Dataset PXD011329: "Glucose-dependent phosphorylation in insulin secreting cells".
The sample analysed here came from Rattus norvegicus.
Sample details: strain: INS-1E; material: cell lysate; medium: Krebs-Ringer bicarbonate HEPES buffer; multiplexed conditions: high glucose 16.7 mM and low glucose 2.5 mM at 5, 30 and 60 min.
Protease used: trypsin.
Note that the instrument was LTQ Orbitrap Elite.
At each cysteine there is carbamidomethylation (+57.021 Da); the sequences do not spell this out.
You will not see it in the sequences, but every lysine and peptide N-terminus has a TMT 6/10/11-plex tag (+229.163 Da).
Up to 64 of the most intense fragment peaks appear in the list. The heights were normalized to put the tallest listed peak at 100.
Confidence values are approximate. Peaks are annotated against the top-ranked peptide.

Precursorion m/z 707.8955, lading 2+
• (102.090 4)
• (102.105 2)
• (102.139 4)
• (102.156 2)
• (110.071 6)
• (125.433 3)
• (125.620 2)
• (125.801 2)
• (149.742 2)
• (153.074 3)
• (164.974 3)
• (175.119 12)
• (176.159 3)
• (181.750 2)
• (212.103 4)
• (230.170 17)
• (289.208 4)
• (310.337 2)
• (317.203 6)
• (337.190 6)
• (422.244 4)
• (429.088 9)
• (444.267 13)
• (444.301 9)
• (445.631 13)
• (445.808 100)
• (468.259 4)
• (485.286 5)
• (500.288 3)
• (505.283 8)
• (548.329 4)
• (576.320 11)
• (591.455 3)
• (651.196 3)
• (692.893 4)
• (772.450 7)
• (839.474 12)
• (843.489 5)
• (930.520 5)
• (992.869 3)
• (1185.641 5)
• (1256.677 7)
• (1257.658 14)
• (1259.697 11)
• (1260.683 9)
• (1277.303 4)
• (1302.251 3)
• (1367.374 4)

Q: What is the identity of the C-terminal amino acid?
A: Arginine, written R.

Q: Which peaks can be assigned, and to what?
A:
175.119,y(1)
485.286,y(4)
839.474,y(8)
317.203,b(1)
505.283,b(3)
576.320,b(4)
772.450,b(6)
843.489,b(7)
930.520,b(8)
468.259,y(4)-NH3
289.208,a(1)
548.329,a(4)
230.170,cleaved tag

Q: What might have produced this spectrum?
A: SSTAPVASPNVR
Conf.: firm

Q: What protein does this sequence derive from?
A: Pyruvate carboxylase, mitochondrial (Pc, P52873), residues 19 to 30.

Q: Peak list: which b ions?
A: b1, b3, b4, b6, b7 and b8.

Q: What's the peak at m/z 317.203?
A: The ion at m/z 317.203 is b(1), corresponding to the first residue (S), charge 1+.

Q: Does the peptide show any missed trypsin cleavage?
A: No, none.